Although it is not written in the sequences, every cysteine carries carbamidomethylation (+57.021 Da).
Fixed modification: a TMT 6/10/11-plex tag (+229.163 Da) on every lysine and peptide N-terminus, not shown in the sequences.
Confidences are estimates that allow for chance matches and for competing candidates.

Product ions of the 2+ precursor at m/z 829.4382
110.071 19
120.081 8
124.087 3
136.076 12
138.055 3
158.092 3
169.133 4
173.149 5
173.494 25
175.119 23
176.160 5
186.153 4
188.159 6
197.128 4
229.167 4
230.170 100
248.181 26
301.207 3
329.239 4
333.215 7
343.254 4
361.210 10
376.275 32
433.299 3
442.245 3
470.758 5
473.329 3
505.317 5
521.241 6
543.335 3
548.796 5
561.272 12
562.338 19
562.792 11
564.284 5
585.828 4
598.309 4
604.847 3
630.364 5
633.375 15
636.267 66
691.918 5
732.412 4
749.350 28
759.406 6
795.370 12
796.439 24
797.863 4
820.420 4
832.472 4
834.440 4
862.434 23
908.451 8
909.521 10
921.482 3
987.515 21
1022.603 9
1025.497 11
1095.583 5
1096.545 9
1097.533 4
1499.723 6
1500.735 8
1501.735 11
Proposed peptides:
* MCDIIYAGEK: 99%
Elemental formula: C67[13C]8H122N14[15N]2O21S2
Calculated mass: 1656.8621 Da
Matched intensity: 53%
Backbone bonds with an ion: 9 of 9
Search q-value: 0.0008
Precursor neutral mass: 1656.862 Da
Peptide ends: one end was not made by the enzyme
Assignments: 136.076 -> immonium Y; 230.170 -> intact tag; 333.215 -> a1; 361.210 -> b1; 376.275 -> y1; 505.317 -> y2; 521.241 -> b2; 562.338 -> y3; 633.375 -> y4; 636.267 -> b3; 749.350 -> b4; 796.439 -> y5; 834.440 -> a5; 862.434 -> b5; 909.521 -> y6; 1022.603 -> y7; 1025.497 -> b6

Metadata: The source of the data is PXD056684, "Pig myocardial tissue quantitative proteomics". Sampled organism(s): Sus scrofa domesticus. Peptides were generated by digestion with trypsin. For these measurements the instrument was Orbitrap Fusion and fragmentation was done by HCD.